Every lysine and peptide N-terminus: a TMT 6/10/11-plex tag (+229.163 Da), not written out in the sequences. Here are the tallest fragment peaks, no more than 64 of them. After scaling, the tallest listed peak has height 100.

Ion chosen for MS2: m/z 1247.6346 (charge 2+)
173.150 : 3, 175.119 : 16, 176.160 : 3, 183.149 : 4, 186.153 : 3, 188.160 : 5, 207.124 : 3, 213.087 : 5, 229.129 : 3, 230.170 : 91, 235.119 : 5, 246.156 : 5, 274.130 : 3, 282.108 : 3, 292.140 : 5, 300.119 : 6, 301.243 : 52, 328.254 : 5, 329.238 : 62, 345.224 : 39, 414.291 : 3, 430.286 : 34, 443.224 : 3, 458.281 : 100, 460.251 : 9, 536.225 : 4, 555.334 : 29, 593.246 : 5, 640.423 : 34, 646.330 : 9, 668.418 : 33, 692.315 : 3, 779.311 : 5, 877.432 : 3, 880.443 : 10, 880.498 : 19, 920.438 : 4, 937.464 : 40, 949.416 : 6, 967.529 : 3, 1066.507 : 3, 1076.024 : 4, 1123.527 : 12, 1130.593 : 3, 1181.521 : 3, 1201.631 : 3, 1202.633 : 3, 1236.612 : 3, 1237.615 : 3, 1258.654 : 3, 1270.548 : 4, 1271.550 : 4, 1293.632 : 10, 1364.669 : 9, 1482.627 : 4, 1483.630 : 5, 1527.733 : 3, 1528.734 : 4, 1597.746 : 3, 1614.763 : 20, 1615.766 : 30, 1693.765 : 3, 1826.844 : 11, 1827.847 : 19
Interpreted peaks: 175.119 = y1 +R; 246.156 = y2 +A; 345.224 = y3 +V; 460.251 = y4 +D; 646.330 = y5 +W; 880.443 = y7 +PH; 937.464 = y8 +G; 1066.507 = y9 +E; 1123.527 = y10 +G; 1236.612 = y11 +L; 1293.632 = y12 +G; 1364.669 = y13 +A; 1527.733 = y14 +Y; 1614.763 = y15 +S; 1826.844 = y17 +PD; 329.238 = b1 +V; 458.281 = b2 +E; 555.334 = b3 +P; 668.418 = b4 +L; 880.498 = b6 +PD; 967.529 = b7 +S; 1130.593 = b8 +Y; 1201.631 = b9 +A; 1258.654 = b10 +G; 229.129 = y2-NH3; 443.224 = y4-NH3; 920.438 = y8-NH3; 1597.746 = y15-NH3; 301.243 = a1; 430.286 = a2; 640.423 = a4; 207.124 = int PH-CO; 213.087 = int PD; 235.119 = int PH; 282.108 = int PDS-H2O; 292.140 = int GPH; 300.119 = int PDS; 536.225 = int PHWD; 230.170 = intact tag; 1202.633 = b9 M+1; 1237.615 = y11 M+1; 1528.734 = y14 M+1; 1615.766 = y15 M+1; 1827.847 = y17 M+1
Best candidate: VEPLPDSYAGLGEGPHWDVAR - 99%
Modified residues: only the fixed ones
Chemical formula: C110[13C]4H169N28[15N]O34
Theoretical neutral mass: 2493.2491 Da
Precursor mass error: +2.2 ppm
Explained intensity: 91%
Bond coverage: 18 of 20
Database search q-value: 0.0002
Stretches of unproven order: P5-D6, P15-H16

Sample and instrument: Sample origin: Drosophila melanogaster. Experimental condition: run type: fraction series; strain: w1118; material: thorax (skeletal muscle), male; mixed conditions: age 1 week and 8 weeks; fraction: 11. Digestion protease: trypsin. The mass spectrometer used was Orbitrap Fusion, with HCD as the fragmentation method.